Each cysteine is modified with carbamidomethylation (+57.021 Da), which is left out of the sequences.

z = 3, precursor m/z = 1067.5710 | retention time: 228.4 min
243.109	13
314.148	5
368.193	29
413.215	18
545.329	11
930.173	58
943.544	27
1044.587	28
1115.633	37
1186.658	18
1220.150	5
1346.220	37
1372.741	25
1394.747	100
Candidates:
1. AVAGNPPGVAQIKGPDIQDWAATGLLDADVLK, fairly confident
Mods: none | Formula: C143H230N38O45 | Error: +1.1 ppm | Intensity explained: 76% | Backbone bonds with an ion: 8 of 31 | Measured neutral mass: 3199.691 Da | Order not shown by the fragments: A1-N5, P7-D19, G24-D27, A28-K32
Fragment annotation:
  243.109 AGN internal
  413.215 b(5)
  545.329 y(5)
  943.544 y(9)
  1044.587 y(10)
  1115.633 y(11)
  1186.658 y(12)
  1346.220 y(26)++
  1372.741 y(13)
  1394.747 y(27)++

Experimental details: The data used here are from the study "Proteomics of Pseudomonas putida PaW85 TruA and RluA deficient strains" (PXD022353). Source organism: Pseudomonas putida KT2440. The sample: strain: PaW85 (KT2440 isogenic); material: whole cells; genotype: rluA deletion; medium: M9 glucose + casamino acids; time: mid-log phase. Enzyme: trypsin. The instrument was LTQ Orbitrap XL.